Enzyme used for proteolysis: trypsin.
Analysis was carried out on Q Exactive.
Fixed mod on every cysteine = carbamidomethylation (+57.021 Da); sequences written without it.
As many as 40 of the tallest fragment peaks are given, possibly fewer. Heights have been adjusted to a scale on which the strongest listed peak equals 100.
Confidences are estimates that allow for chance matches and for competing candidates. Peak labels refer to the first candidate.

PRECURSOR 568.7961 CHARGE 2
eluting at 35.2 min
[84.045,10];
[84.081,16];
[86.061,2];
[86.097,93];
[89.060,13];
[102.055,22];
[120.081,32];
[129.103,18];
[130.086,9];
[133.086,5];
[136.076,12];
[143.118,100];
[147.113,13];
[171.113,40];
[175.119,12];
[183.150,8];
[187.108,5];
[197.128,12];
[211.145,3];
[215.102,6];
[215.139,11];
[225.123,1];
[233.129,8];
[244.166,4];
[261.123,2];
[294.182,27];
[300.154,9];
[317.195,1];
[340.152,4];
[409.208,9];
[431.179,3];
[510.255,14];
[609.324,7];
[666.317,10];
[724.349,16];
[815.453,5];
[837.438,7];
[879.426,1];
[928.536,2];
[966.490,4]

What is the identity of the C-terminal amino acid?
K, lysine.

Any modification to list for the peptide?
No, none.

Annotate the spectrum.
[(147.113, "y1 +K"), (294.182, "y2 +F"), (409.208, "y3 +D"), (510.255, "y4 +T"), (609.324, "y5 +V"), (724.349, "y6 +D"), (837.438, "y7 +I"), (171.113, "b2 +GL"), (300.154, "b3 +E"), (129.103, "y1-H2O"), (130.086, "y1-NH3"), (143.118, "a2"), (187.108, "DV-CO internal"), (215.102, "DV internal"), (431.179, "DVTD internal"), (84.045, "immonium E-H2O"), (84.081, "immonium K-NH3"), (86.097, "immonium L/I"), (102.055, "immonium E"), (120.081, "immonium F")]

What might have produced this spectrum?
1. GLEIDVTDFK, probability 0.99

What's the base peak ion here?
m/z 143.118 is a2: the first 2 residues (GL), charge 1+, minus CO.

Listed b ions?
b2 and b3.

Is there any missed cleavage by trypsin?
It has none.